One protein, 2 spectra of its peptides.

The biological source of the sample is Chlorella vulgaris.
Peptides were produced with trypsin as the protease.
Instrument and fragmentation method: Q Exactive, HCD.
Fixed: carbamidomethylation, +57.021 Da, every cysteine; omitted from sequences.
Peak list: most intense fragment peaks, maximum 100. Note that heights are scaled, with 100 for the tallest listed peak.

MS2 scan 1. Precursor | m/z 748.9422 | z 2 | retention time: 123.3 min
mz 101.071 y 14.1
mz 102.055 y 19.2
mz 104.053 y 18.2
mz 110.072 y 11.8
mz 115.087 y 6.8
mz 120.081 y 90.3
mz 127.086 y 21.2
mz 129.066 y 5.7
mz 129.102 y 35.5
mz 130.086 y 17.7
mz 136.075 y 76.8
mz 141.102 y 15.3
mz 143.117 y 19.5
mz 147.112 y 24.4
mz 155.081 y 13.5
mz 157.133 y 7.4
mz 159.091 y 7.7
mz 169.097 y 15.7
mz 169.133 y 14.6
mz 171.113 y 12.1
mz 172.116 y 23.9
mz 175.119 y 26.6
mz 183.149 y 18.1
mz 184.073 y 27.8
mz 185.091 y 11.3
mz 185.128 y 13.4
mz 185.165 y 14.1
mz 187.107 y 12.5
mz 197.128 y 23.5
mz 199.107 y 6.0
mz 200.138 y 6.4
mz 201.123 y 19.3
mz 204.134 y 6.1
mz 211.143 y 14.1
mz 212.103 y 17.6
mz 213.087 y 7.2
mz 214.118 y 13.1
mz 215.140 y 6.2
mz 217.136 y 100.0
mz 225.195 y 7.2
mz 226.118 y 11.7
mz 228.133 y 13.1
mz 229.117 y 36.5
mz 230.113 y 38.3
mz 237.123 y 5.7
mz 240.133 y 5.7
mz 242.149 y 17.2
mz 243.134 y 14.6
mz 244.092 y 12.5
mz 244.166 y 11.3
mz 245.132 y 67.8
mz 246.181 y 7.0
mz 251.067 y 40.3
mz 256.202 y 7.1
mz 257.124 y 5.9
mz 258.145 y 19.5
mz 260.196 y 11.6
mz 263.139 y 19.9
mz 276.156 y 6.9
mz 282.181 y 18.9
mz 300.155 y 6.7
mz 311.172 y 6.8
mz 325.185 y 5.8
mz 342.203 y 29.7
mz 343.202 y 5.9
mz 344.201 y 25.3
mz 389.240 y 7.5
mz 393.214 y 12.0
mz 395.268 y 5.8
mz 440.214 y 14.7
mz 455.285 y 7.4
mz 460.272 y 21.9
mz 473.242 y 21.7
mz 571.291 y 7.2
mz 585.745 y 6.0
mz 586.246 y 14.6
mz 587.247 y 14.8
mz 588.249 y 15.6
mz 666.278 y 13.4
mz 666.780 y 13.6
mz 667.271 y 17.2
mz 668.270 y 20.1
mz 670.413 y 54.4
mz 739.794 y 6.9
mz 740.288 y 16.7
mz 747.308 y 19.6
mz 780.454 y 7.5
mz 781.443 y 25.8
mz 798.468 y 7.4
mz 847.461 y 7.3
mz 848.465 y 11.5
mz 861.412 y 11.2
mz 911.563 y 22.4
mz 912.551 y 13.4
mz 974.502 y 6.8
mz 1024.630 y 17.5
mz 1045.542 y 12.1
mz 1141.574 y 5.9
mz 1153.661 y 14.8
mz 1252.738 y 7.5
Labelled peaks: {"101.07": "immonium Q", "102.06": "immonium E", "104.05": "immonium M", "129.10": "y1-H2O", "130.09": "y1-NH3", "147.11": "y1", "217.14": "a2", "245.13": "b2", "258.15": "y2-H2O", "276.16": "y2", "282.18": "int. PIA", "342.20": "int. IVE", "344.20": "b3", "389.24": "y3", "395.27": "int. PIAI", "455.29": "int. IVEL", "460.27": "y4", "473.24": "b4", "670.41": "y6", "780.45": "y7-H2O", "781.44": "y7-NH3", "798.47": "y7", "911.56": "y8", "1024.63": "y9", "1153.66": "y10", "1252.74": "y11"}
Peptide call: MIVELIQPIAIEK
Conf.: near certain

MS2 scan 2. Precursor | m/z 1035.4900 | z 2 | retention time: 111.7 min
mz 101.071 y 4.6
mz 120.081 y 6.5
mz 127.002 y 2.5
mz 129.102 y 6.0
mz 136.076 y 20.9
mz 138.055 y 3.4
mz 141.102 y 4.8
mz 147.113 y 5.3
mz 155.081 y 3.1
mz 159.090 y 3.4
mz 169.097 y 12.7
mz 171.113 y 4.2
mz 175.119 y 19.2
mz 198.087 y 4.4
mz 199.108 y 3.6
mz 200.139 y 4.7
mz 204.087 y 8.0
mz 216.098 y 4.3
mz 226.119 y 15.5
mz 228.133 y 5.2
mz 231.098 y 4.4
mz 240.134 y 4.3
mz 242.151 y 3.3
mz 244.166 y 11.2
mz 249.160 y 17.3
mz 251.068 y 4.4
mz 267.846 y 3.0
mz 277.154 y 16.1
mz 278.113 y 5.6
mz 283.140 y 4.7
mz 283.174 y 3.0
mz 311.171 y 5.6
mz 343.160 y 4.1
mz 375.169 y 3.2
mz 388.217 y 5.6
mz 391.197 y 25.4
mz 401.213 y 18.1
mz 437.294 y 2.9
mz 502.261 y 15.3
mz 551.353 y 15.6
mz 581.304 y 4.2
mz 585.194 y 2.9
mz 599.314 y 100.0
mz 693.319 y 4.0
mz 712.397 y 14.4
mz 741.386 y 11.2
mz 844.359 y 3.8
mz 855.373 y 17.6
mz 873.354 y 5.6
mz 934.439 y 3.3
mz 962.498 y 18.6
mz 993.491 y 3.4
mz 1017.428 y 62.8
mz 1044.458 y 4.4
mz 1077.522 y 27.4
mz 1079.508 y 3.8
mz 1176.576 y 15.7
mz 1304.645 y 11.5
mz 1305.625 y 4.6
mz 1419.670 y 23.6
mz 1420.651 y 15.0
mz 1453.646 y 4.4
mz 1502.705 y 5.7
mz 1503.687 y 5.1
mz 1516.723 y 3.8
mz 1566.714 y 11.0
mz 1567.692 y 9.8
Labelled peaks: {"101.07": "immonium Q", "136.08": "immonium Y", "171.11": "int. PT-CO", "175.12": "y1", "199.11": "int. PT", "200.14": "int. NL-CO", "228.13": "int. NL", "249.16": "a2", "277.15": "b2", "278.11": "int. YN", "343.16": "int. DQV", "375.17": "int. NLM[Oxidation]", "391.20": "b3", "401.21": "y3", "502.26": "y4", "581.30": "y5-H2O", "599.31": "y5", "712.40": "y6", "962.50": "y8", "1077.52": "y9", "1304.65": "y11", "1419.67": "y12", "1502.71": "y13-CH4SO", "1566.71": "y13"}
Peptide call: IYNLM[Oxidation]DQVDSYIPTPER
Conf.: very likely

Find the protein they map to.
Elongation factor Tu, chloroplastic (tufA, P56292).

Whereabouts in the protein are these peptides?
IYNLMDQVDSYIPTPER (199-215), MIVELIQPIAIEK (374-386).

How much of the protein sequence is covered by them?
30 of 409 residues (7%).